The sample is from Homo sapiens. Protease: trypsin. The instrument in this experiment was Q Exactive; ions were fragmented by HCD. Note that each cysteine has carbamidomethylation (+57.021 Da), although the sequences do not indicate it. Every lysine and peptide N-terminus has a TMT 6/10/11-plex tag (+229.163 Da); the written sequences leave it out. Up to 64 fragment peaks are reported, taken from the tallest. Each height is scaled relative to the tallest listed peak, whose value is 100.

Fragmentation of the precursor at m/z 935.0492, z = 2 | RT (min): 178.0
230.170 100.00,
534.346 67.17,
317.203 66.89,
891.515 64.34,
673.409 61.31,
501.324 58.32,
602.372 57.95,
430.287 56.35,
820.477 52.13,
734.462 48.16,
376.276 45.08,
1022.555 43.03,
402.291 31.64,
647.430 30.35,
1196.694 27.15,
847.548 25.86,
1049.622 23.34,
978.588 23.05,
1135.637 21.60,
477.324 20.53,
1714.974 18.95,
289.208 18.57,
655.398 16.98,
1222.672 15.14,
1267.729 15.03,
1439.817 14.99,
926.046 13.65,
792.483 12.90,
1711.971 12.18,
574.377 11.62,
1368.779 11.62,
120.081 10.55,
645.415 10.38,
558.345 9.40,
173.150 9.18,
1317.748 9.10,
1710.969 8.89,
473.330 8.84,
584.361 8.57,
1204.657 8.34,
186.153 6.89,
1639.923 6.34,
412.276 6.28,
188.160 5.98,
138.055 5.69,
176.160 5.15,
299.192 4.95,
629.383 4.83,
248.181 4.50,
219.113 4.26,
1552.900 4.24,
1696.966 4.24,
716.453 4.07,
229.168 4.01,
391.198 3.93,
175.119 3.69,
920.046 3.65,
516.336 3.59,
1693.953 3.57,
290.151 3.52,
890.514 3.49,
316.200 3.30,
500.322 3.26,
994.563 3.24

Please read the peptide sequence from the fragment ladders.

The precursor ion (m/z 935.0492, charge 2+) has a neutral mass of 1868.084 Da.

From a start of water plus a proton (19.018), the y ions read from the C-terminal end:
y1 376.276: +357.258 = K(+229.16)
y2 477.324: +101.048 = T
y3 534.346: +57.022 = G
y4 647.430: +113.084 = L/I
y5 734.462: +87.032 = S
y6 847.548: +113.086 = L/I
y7 978.588: +131.040 = M
y8 1049.622: +71.034 = A
y9 1196.694: +147.072 = F
y10 1267.729: +71.035 = A
y11 1368.779: +101.050 = T
y12 1439.817: +71.038 = A
y13 1552.900: +113.083 = L/I
Final y -> MH+: 316.19 = S with the terminal +229.16

b ions read from the N-terminal end; the starting point is a proton (1.007):
b1 317.203: +316.196 = S with the terminal +229.16
b2 430.287: +113.084 = L/I
b3 501.324: +71.037 = A
b4 602.372: +101.048 = T
b5 673.409: +71.037 = A
b6 820.477: +147.068 = F
b7 891.515: +71.038 = A
b8 1022.555: +131.040 = M
b9 1135.637: +113.082 = L/I
b10 1222.672: +87.035 = S

The peptide matched here is SIATAFAMLSLGTK; its mass is calculated as 1868.085 Da. Caveat: nothing in these steps tells L from I.

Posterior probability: 99%
Ion assignments: cleaved tag (230.17); y3 (534.35); b1 (317.20); b7 (891.52); b5 (673.41); b3 (501.32); b4 (602.37); b2 (430.29); b6 (820.48); y5 (734.46); y1 (376.28); b8 (1022.56); a2 (402.29); y4 (647.43); y9 (1196.69); y6 (847.55); y8 (1049.62); y7 (978.59); b9 (1135.64); y2 (477.32); a1 (289.21); b5-H2O (655.40); b10 (1222.67); y10 (1267.73); y12 (1439.82); prec-H2O++ (926.05); a6 (792.48); a4 (574.38); y11 (1368.78); imm F (120.08); a5 (645.42); b11-H2O (1317.75); a3 (473.33); b4-H2O (584.36); b10-H2O (1204.66); b2-H2O (412.28); internal AF (219.11); y13 (1552.90); y5-H2O (716.45); internal ATAF (391.20); y3-H2O (516.34); internal AFA (290.15); a8 (994.56)